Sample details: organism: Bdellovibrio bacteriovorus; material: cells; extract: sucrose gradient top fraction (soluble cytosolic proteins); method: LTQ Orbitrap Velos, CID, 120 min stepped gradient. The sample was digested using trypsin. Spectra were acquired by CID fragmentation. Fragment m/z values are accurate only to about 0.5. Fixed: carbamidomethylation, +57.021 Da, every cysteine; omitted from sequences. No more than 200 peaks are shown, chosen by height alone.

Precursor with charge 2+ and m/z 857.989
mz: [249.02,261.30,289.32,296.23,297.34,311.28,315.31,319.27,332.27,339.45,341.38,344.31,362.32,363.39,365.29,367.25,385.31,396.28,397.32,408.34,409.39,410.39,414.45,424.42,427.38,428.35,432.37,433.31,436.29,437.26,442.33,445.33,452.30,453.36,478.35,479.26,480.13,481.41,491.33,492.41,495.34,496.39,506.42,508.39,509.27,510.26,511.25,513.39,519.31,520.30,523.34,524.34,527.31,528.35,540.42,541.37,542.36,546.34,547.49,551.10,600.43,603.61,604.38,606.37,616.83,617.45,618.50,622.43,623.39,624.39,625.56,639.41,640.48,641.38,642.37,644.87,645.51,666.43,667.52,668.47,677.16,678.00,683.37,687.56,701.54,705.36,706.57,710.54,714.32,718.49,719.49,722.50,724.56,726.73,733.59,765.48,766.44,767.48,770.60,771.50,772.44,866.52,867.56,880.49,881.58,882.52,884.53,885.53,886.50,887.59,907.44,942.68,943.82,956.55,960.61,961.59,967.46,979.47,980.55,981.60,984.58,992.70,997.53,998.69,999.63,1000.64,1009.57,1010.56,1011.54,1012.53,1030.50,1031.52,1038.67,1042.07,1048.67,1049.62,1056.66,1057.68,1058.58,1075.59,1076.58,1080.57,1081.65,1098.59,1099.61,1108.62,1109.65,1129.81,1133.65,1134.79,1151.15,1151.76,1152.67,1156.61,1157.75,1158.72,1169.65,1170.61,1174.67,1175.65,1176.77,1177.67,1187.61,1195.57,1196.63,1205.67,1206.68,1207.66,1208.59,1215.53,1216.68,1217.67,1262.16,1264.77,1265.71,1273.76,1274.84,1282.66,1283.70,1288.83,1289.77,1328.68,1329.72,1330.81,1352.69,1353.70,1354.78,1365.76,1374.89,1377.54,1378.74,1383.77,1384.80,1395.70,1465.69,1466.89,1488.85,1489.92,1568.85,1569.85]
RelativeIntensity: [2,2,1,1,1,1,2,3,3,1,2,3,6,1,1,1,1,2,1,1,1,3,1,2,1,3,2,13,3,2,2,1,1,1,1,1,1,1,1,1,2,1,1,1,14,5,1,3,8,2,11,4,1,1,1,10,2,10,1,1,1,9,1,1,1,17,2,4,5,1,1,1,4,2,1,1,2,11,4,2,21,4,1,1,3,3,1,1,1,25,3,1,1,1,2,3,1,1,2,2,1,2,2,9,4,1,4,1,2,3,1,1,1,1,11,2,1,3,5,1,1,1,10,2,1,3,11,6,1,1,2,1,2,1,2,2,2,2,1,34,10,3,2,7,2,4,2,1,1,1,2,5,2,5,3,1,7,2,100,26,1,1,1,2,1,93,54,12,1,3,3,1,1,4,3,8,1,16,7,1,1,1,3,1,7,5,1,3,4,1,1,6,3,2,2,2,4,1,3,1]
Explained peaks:
332.27	y3
433.31	y4
546.34	y5
617.45	y6
718.49	y7
960.61	y9
1075.59	y10
1174.67	y11
1273.76	y12
1374.89	y13
1488.85	y14
341.38	b3
541.37	b5
640.48	b6
884.53	b8
997.53	b9
1098.59	b10
1169.65	b11
1282.66	b12
1383.77	b13
1568.85	b15
1156.61	y11-H2O
424.42	b4-H2O
523.34	b5-H2O
622.43	b6-H2O
623.39	b6-NH3
866.52	b8-H2O
867.56	b8-NH3
980.55	b9-NH3
1080.57	b10-H2O
1151.76	b11-H2O
1264.77	b12-H2O
1365.76	b13-H2O
513.39	a5
542.36	b5 M+1
547.49	y5 M+1
618.50	y6 M+1
624.39	b6-NH3 M+1
641.38	b6 M+1
719.49	y7 M+1
885.53	b8 M+1
961.59	y9 M+1
981.60	b9-NH3 M+1
998.69	b9 M+1
1076.58	y10 M+1
1099.61	b10 M+1
1157.75	y11-H2O M+1
1170.61	b11 M+1
1175.65	y11 M+1
1274.84	y12 M+1
1283.70	b12 M+1
1384.80	b13 M+1
1489.92	y14 M+1
1569.85	b15 M+1
First choice: ILNTVVDEITAITGQK (0.99)
Elemental formula: C75H131N19O26
Intensity explained: 47%
Cleavages seen: 13 of 15
Protein match: Large ribosomal subunit protein uL5 (rplE, Q6MJ25)
Taxon: Bdellovibrio bacteriovorus